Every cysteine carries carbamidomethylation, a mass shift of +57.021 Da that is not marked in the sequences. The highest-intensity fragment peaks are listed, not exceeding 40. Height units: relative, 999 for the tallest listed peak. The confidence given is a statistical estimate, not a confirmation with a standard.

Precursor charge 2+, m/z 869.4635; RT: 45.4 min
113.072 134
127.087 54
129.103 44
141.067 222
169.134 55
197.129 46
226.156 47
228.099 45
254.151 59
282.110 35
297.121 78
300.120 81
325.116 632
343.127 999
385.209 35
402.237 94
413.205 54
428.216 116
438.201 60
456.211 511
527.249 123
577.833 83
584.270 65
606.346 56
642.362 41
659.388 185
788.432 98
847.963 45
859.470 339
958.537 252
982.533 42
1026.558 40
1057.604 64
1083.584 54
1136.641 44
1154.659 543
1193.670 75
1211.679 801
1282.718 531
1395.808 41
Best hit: [Carbamyl]-PSDLAGPVVAETRPGTK
Conf.: 0.99
Molecular formula: C74H124N22O26
Theoretical neutral mass: 1736.9057 Da
Protein match: Myomesin-1 (MYOM1, P52179)
Organism: Homo sapiens
Measured neutral mass: 1736.912 Da
Order not shown by the fragments: T12-R13, P14-K17
What each peak is: b3 (343.127), y12 (1211.679), b3-18 (325.116), y11 (1154.659), y13 (1282.718), b4 (456.211), y8 (859.470), y9 (958.537), b1 (141.067), y6 (659.388), a1 (113.072), b5 (527.249), a4 (428.216), y7 (788.432), y4 (402.237), y11(2+) (577.833), y12-18 (1193.670), b6 (584.270), y10 (1057.604), b4-18 (438.201), GPV internal (254.151), y12(2+) (606.346), PV-28 internal (169.134), PV internal (197.129), b2 (228.099), y1-18 (129.103), y11-18 (1136.641), y14 (1395.808), y6-17 (642.362), y4-17 (385.209)

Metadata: In terms of species, the sample is from Homo sapiens. Protease used: trypsin. Ions fragmented via HCD.